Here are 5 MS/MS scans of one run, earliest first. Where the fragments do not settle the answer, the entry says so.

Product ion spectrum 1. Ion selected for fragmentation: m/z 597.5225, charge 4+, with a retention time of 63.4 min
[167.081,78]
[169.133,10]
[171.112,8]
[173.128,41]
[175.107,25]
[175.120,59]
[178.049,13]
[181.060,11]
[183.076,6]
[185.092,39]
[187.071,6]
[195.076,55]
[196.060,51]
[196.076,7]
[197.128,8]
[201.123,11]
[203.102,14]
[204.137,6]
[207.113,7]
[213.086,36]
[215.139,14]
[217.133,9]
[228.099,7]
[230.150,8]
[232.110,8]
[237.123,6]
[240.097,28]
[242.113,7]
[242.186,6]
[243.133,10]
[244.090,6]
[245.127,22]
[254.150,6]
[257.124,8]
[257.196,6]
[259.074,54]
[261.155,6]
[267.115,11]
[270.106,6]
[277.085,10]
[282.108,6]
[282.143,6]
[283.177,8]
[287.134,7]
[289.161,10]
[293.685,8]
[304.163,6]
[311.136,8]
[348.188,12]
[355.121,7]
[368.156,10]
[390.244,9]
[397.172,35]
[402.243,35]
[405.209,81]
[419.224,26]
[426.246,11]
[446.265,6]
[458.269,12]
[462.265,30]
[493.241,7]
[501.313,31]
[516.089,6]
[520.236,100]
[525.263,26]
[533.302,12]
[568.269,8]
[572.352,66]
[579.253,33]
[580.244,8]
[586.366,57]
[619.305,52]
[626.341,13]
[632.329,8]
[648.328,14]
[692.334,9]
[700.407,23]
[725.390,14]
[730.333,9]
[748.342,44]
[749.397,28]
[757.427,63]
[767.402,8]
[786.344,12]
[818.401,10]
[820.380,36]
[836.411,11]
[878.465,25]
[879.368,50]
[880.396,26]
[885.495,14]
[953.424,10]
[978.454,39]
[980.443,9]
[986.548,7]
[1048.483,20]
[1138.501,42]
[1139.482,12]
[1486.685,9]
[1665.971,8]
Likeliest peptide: EM(ox)PPSDKTPLHC(cam)VMEVDTER [probable]
Chemical formula: C98H159N27O36S3
Matched intensity: 31%
Residues the ladder does not order: E1-M2, P3-H11, V13-M14
Explained peaks: 175.120 (y(1)), 213.086 (b(2)-64), 259.074 (b(2)-18), 277.085 (b(2)), 282.143 (PPS internal), 287.134 (y(2)-17), 304.163 (y(2)), 397.172 (PPSD internal), 405.209 (y(3)), 520.236 (y(4)), 525.263 (PPSDK internal), 619.305 (y(5)), 730.333 (y(6)-18), 748.342 (y(6)), 820.380 (b(14)^2), 978.454 (y(8)), 1138.501 (y(9))

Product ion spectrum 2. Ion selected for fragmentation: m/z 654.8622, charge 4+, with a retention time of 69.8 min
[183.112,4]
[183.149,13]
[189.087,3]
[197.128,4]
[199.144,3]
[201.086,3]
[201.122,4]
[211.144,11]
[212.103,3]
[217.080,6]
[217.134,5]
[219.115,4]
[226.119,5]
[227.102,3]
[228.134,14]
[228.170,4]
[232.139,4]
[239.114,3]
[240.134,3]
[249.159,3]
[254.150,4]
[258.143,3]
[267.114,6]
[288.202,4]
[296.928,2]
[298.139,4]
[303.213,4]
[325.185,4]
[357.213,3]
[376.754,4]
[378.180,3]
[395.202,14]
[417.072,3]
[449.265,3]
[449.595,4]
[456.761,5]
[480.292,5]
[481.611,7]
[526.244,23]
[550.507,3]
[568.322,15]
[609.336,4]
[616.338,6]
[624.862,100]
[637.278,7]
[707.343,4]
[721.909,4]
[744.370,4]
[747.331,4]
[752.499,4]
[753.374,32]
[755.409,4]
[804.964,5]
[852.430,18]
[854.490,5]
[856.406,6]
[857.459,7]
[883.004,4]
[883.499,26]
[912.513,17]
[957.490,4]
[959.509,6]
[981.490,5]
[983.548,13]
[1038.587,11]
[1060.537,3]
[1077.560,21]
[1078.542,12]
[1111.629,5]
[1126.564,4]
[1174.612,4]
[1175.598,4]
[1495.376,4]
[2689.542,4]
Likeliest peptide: LPPGRKPPGPPPGPPPPQVVQMYGR [probable]
Chemical formula: C121H190N34O29S
Matched intensity: 57%
Residues the ladder does not order: L1-P2, P3-G13, P17-Q18, V20-Q21, G24-R25
Explained peaks: 183.149 (a(2)), 199.144 (VV internal), 211.144 (b(2)), 226.119 (PQ internal), 228.134 (QV internal), 232.139 (y(2)), 325.185 (PQV internal), 378.180 (y(3)-17), 395.202 (y(3)), 449.265 (b(14)^3), 449.595 (b(14)^3 iso1), 481.611 (b(15)^3), 526.244 (y(4)), 624.862 (b(13)^2), 637.278 (y(5)-17), 721.909 (b(15)^2), 753.374 (y(6)), 852.430 (y(7)), 883.004 (b(18)^2), 883.499 (b(9)-17), 1060.537 (y(9)-17), 1077.560 (y(9)), 1111.629 (b(22)^2), 1174.612 (y(10))

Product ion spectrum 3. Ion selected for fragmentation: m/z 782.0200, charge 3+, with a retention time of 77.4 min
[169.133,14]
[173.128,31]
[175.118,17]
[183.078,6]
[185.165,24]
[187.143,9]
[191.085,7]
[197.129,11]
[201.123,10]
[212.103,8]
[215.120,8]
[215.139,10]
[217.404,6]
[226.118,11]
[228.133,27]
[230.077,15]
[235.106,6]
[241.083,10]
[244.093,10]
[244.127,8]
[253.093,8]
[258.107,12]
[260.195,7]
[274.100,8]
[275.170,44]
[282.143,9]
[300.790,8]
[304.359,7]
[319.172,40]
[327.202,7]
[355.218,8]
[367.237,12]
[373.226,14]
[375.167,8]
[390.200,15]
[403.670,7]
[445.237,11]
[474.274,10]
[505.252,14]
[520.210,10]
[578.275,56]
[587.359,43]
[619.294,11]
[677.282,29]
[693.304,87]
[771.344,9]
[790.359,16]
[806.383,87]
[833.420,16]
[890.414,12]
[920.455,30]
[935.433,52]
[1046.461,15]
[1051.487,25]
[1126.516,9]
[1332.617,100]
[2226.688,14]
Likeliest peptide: KLMTIMDSMNDQELDSTDGAK selected as M+1 [possible]; alternatively KLMTIMDSMN(deam)DQELDSTDGAK [unlikely]; alternatively KLMTIMDSMNDQ(deam)ELDSTDGAK [unlikely]
Explained peaks (first sequence): 187.143 (TI-28 internal), 197.129 (TI-18 internal), 201.123 (y(2)-17), 215.139 (TI internal), 230.077 (ND internal), 244.093 (DQ internal), 258.107 (QE internal), 274.100 (TDG internal), 275.170 (y(3)), 355.218 (b(3)-18), 373.226 (b(3)), 390.200 (y(4)), 474.274 (b(4)), 578.275 (y(6)), 587.359 (b(5)), 693.304 (y(7)), 806.383 (y(8)), 833.420 (b(7)), 920.455 (b(8)), 935.433 (y(9)), 1046.461 (y(10)-17), 1051.487 (b(9))

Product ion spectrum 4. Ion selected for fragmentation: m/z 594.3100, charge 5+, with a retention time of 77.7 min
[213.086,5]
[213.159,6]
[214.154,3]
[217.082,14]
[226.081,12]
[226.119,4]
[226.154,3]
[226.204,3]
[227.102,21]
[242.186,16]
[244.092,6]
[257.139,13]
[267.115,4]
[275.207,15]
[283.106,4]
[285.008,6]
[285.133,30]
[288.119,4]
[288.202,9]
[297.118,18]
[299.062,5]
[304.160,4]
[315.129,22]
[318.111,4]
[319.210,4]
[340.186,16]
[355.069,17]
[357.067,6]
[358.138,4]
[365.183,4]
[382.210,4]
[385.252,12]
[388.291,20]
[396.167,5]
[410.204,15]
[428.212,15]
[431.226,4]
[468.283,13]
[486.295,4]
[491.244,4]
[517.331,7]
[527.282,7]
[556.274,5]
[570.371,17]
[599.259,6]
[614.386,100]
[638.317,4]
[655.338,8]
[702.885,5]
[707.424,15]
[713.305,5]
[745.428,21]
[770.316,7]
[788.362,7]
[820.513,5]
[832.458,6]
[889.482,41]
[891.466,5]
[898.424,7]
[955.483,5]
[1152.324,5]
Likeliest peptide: HFEANNGKLPDN(deam)KVIASELGSMPELKK [probable]
Chemical formula: C130H211N35O42S
Matched intensity: 63%
Residues the ladder does not order: H1-F2, E3-N5, L9-L19
Explained peaks: 213.086 (PD internal), 213.159 (VI internal), 217.082 (SE internal), 227.102 (PE internal), 242.186 (KL internal), 257.139 (a(2)), 275.207 (y(2)), 285.133 (b(2)), 288.119 (ASE internal), 297.118 (EAN-18 internal), 315.129 (EAN internal), 340.186 (PEL internal), 388.291 (y(3)), 396.167 (b(3)-18), 468.283 (PELK internal), 517.331 (y(4)), 599.259 (b(5)), 614.386 (y(5)), 713.305 (b(6)), 745.428 (y(6)), 770.316 (b(7)), 832.458 (y(7)), 889.482 (y(8)), 898.424 (b(8))

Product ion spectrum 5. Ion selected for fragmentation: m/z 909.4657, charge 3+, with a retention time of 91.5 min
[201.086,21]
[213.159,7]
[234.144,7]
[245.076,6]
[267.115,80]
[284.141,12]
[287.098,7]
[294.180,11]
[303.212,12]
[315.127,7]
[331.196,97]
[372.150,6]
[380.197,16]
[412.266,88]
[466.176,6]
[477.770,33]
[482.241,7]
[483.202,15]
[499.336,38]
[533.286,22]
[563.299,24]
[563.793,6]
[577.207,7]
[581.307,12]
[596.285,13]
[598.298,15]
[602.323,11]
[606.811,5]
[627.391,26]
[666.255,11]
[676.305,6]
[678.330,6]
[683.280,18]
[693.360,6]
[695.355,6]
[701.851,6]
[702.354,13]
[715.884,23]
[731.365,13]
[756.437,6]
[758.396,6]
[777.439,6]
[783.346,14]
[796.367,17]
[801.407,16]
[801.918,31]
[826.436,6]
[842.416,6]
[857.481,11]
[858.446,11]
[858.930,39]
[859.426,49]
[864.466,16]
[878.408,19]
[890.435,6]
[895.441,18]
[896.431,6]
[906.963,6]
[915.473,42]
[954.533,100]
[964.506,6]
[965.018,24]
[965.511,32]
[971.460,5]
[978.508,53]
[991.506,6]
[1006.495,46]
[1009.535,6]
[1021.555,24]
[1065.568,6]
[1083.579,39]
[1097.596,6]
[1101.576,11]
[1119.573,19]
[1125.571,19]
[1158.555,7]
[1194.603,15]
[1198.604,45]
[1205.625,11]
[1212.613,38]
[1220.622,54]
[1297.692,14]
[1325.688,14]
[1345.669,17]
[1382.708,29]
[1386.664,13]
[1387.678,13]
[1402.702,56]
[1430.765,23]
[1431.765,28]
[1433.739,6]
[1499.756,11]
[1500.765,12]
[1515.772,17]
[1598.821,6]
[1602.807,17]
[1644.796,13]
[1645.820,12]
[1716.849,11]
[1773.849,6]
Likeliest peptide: (ac)-VLRPPGGGSNFSLGFDEPTEQPVRK [confident]
Chemical formula: C121H188N34O38
Matched intensity: 27%
Residues the ladder does not order: V1-R3, P4-F11, P22-V23, R24-K25
Explained peaks: 303.212 (y(2)), 477.770 (y(8)^2), 499.336 (y(4)), 533.286 (y(9)-18^2), 627.391 (y(5)), 701.851 (y(12)^2), 756.437 (y(6)), 758.396 (y(13)^2), 801.918 (y(14)^2), 857.481 (y(7)), 878.408 (b(17)-17^2), 954.533 (y(8)), 1065.568 (y(9)-18), 1083.579 (y(9)), 1158.555 (y(22)^2), 1194.603 (b(12)-17), 1198.604 (y(10)), 1345.669 (y(11)), 1402.702 (y(12)), 1515.772 (y(13)), 1602.807 (y(14))

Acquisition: Species: Homo sapiens. Proteins were subjected to digestion with trypsin. Fragmentation | HCD.